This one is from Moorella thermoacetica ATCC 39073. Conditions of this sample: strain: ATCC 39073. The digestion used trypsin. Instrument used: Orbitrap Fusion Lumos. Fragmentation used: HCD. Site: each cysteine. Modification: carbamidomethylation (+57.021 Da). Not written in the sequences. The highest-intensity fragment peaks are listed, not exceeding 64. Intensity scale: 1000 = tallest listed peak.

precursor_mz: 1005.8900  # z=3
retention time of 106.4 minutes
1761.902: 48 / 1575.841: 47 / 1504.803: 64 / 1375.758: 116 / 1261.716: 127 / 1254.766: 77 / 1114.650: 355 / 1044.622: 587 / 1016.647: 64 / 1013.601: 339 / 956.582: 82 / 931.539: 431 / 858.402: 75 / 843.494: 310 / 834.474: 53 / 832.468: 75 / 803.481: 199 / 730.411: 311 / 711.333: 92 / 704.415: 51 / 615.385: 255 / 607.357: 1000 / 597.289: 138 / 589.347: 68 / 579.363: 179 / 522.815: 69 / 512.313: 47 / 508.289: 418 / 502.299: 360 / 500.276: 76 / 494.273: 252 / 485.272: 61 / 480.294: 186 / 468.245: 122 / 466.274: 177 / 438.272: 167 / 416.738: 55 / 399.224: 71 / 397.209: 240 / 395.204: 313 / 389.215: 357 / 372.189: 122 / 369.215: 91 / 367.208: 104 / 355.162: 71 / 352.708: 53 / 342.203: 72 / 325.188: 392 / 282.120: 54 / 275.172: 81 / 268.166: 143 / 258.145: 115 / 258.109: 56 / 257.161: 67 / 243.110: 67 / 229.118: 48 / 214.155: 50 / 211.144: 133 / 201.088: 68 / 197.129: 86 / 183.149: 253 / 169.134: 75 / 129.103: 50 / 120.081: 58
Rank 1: LSGHIVPVQLPIGEAENFTGIIDILNQK, confident
Elemental formula: C137H223N35O41; Error: +1.4 ppm; Explained intensity: 90%; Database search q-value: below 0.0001; Precursor neutral mass: 3014.648 Da
Peak annotations: 275.172 -> y2+, 389.215 -> y3+, 502.299 -> y4+, 615.385 -> y5+, 730.411 -> y6+, 843.494 -> y7+, 956.582 -> y8+, 1013.601 -> y9+, 1114.650 -> y10+, 1261.716 -> y11+, 1375.758 -> y12+, 1504.803 -> y13+, 1575.841 -> y14+, 1761.902 -> y16+, 258.145 -> b3+, 395.204 -> b4+, 508.289 -> b5+, 607.357 -> b6+, 704.415 -> b7+, 352.708 -> b7++, 803.481 -> b8+, 931.539 -> b9+, 466.274 -> b9++, 1044.622 -> b10+, 522.815 -> b10++, 1254.766 -> b12+, 129.103 -> y1-H2O+, 257.161 -> y2-H2O+, 372.189 -> y3-NH3+, 485.272 -> y4-NH3+, 589.347 -> b6-H2O+, 367.208 -> a4+, 480.294 -> a5+, 579.363 -> a6+, 169.134 -> int VP-CO, 183.149 -> int LP-CO, 197.129 -> int VP, 201.088 -> int EA, 211.144 -> int LP, 229.118 -> int ID, 243.110 -> int NQ, 258.109 -> int GEA, 268.166 -> int PIG, 282.120 -> int SGH, 325.188 -> int PVQ, 342.203 -> int IID, 397.209 -> int PIGE, 399.224 -> int GIID, 438.272 -> int PVQL, 468.245 -> int PIGEA, 597.289 -> int PIGEAE, 120.081 -> imm. F